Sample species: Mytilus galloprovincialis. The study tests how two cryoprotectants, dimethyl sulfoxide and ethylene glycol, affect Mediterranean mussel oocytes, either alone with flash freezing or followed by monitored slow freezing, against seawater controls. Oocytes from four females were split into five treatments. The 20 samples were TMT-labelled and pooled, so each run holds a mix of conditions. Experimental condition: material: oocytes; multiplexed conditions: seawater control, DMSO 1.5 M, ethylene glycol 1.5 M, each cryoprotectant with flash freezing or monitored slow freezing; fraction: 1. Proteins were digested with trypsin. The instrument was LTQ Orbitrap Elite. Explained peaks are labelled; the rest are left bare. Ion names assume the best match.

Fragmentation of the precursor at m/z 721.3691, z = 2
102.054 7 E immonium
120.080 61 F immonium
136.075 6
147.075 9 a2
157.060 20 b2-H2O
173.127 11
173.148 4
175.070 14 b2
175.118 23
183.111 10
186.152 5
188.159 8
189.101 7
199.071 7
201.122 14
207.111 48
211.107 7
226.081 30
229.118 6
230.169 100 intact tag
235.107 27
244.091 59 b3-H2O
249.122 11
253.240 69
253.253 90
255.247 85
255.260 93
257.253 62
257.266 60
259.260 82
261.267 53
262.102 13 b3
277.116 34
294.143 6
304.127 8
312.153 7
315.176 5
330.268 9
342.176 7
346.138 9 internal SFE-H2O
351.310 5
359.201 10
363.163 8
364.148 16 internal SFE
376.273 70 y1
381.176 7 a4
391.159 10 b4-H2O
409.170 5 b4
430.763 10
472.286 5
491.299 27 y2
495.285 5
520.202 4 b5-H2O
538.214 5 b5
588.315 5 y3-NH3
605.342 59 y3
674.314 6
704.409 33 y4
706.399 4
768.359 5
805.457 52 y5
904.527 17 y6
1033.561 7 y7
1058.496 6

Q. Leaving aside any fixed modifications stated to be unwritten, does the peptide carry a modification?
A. Yes, record a TMT 6/10/11-plex tag on K11.

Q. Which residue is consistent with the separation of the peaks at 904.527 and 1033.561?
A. Spacing 129.034 -> glutamate (E), residue mass 129.043.

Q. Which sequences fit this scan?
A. SSSFEVTVNDK(+229.16) [99%]

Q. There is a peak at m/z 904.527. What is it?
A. The signal at m/z 904.527 is annotated y6: the last 6 residues (VTVNDK), charge 1+.

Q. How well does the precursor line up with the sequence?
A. Compared with the calculated m/z (721.3722), the error amounts to -4.4 ppm.